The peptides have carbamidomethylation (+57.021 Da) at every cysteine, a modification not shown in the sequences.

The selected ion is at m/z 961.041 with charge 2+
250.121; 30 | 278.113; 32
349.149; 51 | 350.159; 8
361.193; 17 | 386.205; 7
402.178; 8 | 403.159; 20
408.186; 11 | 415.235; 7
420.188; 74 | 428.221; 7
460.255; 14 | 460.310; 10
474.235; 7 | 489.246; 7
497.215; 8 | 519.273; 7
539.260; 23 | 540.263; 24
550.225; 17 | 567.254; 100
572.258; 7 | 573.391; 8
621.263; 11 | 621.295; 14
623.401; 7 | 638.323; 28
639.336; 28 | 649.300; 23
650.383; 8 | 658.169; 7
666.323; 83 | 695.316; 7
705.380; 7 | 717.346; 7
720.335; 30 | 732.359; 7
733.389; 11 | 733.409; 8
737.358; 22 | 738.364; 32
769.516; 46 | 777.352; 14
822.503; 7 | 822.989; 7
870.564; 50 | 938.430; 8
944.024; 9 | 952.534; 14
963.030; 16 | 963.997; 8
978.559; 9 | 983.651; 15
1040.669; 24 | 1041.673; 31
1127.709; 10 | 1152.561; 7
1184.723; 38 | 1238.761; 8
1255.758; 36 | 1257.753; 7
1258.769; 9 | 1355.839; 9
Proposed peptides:
* NYVAFAAGSGITPVLSILK (confidence 0.95)
Modifications: none; Elemental formula: C90H145N21O25; Calculated monoisotopic mass: 1920.0720 Da; Matched intensity: 46%; Cleavages seen: 10 of 18; Stretches of unproven order: N1-Y2, V3-A6, P13-V14, S16-K19
Assignments: 250.121 a2, 278.113 b2, 460.310 y4, 573.391 y5, 638.323 a6, 649.300 b6-NH3, 666.323 b6, 720.335 b7-NH3, 737.358 b7, 769.516 y7, 777.352 b8-NH3, 822.503 y17++, 870.564 y8, 938.430 b10, 952.534 parent-NH3++, 983.651 y9, 1040.669 y10, 1041.673 y10 isotope, 1127.709 y11, 1152.561 b12, 1184.723 y12, 1255.758 y13

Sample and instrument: Organism: Flavobacterium sp. F52. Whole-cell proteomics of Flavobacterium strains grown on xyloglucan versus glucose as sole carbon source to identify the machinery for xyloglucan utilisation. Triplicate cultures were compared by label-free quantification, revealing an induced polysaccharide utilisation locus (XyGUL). Cultures harvested at mid-late growth, lysed by boiling in LDS buffer, single SDS-PAGE gel band excised, reduced/alkylated, trypsin digested; nanoLC-ESI-MS/MS on Orbitrap Fusion, 60 min gradient, 25 cm column; MaxQuant LFQ. The sample: material: whole cells; medium: minimal A medium with glucose. Cleaved with trypsin. The mass spectrometer used for acquisition was Orbitrap Fusion.